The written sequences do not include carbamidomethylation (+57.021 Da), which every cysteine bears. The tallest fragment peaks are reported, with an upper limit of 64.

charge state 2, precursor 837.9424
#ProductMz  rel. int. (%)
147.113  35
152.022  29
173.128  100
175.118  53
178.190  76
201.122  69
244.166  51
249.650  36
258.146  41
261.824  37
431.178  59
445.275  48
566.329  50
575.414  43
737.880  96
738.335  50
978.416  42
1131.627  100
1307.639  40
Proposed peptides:
- SIDDIGHLIHEGLQK - 0.90
Theoretical neutral mass: 1673.8737 Da; Mass error: -2.1 ppm; Intensity explained: 57%; Species: Homo sapiens; Observed mass: 1673.870 Da
Annotation: 147.113 is y1+, 173.128 is a2+, 201.122 is b2+, 258.146 is y2-NH3+, 431.178 is b4+, 445.275 is y4+, 737.880 is y13++, 738.335 is b7+, 1131.627 is y10+

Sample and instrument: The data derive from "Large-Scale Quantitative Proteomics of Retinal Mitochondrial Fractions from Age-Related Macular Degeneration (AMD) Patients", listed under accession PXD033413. Derived from Homo sapiens. Sample conditions: material: retinal pigment epithelium, organelle-enriched fraction; clinical group: no AMD (Minnesota Grading System stage 1). The enzyme used for digestion was trypsin. Acquired on Orbitrap Fusion Lumos.